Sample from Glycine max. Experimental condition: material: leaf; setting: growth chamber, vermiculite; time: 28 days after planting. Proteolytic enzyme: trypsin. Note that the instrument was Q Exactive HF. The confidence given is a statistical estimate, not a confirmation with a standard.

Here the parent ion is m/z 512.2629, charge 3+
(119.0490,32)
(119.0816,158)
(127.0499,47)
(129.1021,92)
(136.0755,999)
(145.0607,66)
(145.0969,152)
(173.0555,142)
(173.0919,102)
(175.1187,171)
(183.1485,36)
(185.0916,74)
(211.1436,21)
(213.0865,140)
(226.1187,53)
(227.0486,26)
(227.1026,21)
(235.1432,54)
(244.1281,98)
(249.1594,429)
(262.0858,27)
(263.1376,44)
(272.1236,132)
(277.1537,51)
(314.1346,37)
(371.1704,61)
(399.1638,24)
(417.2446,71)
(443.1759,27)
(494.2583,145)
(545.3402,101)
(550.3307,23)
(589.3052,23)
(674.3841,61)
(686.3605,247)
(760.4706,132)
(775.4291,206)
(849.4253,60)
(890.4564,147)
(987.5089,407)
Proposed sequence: DGVYIPDTEKLER (99%)
PTMs: none; Monoisotopic mass: 1533.7675 Da; Intensity explained: 74%; Backbone bonds with an ion: 9 of 12; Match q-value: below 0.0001; Precursor neutral mass: 1533.767 Da; Order not shown by the fragments: D1-G2, Y4-I5, L11-E12
Explained peaks:
* 136.0755 = immonium Y
* 249.1594 = int(YI-CO)
* 987.5089 = y8
* 775.4291 = y6
* 175.1187 = y1
* 890.4564 = y7
* 494.2583 = y8++
* 173.0555 = b2
* 213.0865 = int(PD)
* 272.1236 = b3
* 545.3402 = y4
* 244.1281 = a3
* 185.0916 = int(PD-CO)
* 417.2446 = y3
* 145.0607 = a2
* 674.3841 = y5
* 235.1432 = int(VY-CO)
* 277.1537 = int(YI)
* 263.1376 = int(VY)
* 314.1346 = int(PDT)
* 183.1485 = int(IP-CO)
* 443.1759 = int(PDTE)
* 211.1436 = int(IP)